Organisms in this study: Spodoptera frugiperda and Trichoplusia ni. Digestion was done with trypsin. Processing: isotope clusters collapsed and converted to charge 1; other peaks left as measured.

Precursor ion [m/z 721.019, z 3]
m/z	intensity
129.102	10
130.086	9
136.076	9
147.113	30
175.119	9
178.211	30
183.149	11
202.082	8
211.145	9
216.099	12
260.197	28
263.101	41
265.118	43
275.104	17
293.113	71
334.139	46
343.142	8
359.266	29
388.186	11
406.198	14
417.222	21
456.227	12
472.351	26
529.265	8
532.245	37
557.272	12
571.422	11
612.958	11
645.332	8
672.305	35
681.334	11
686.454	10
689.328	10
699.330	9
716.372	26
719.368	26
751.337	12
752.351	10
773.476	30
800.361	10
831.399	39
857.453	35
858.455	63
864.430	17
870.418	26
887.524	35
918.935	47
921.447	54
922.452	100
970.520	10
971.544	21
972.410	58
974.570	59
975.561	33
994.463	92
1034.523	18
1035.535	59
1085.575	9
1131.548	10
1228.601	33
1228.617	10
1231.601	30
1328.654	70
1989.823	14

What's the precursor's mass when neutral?
2160.035 Da, the result of (m/z minus 1.00728) times 3.

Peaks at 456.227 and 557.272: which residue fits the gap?
A residue mass of 101.048, that of threonine (T), matches the observed gap of 101.045.

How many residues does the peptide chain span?
Residues: 20.

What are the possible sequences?
  LPNMTDQGDSQSNSDVIVIK 99%

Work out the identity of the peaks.
y1-H2O at 129.102, y1-NH3 at 130.086, y1 at 147.113, a2 at 183.149, b2 at 211.145, y2 at 260.197, int. PNM at 343.142, y3 at 359.266, b4 at 456.227, y4 at 472.351, b5 at 557.272, y5 at 571.422, y17+++ at 612.958, b6 at 672.305, y6 at 686.454, y7 at 773.476, b7 at 800.361, y8 at 887.524, y17++ at 918.935, b9 at 972.410, y9 at 974.570, y10-NH3 at 1085.575